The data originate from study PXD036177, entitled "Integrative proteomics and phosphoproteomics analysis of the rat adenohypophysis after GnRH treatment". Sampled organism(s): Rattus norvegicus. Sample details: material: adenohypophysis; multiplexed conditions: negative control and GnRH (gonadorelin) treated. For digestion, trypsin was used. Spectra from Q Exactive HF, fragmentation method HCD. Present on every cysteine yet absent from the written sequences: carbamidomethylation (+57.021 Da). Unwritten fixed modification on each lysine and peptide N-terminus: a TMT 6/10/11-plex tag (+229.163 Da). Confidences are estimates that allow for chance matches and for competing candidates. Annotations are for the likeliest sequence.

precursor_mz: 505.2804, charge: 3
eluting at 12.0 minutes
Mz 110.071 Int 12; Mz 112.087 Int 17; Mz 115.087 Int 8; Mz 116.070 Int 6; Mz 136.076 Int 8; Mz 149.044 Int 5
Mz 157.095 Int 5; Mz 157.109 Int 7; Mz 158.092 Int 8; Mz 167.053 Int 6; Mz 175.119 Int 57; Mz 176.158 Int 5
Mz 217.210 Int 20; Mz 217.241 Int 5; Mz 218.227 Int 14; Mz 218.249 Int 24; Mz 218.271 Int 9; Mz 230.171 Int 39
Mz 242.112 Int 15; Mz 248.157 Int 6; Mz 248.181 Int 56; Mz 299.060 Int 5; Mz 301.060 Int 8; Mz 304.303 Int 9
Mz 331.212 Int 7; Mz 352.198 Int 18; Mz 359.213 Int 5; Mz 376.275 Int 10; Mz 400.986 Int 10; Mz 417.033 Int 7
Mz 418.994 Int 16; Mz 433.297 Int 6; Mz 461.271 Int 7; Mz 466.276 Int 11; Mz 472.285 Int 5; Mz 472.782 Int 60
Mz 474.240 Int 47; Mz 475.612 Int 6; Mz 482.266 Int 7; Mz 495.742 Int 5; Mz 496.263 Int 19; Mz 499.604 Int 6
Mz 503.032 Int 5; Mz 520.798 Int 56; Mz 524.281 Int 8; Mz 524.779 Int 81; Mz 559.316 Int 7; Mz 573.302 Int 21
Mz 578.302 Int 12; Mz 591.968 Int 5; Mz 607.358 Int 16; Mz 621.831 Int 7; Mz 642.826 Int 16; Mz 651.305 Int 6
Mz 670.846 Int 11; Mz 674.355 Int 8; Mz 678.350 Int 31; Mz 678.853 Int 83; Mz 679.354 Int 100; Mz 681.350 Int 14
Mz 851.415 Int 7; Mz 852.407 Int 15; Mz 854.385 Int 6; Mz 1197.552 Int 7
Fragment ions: [(524.779, "b5++"), (175.119, "y1+"), (520.798, "y7++"), (474.240, "b2+"), (230.171, "whole tag"), (573.302, "b6++"), (496.263, "b4++"), (352.198, "y3-NH3+"), (112.087, "imm(R-NH3)"), (466.276, "y4+"), (158.092, "y1-NH3+"), (621.831, "b7++"), (157.109, "y1-H2O+"), (499.604, "parent-NH3+++"), (359.213, "b1+")]
Ranking: {"EDCKGPPPR": "99%"}
Molecular formula: C59[13C]8H110N16[15N]2O19S; Mass error: +4.6 ppm; Share of listed intensity explained: 35%; Cleavages seen: 7 of 8; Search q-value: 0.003; Measured neutral mass: 1512.819 Da; Cleavage: one end was not made by the enzyme; Order taken from the database: C3-K4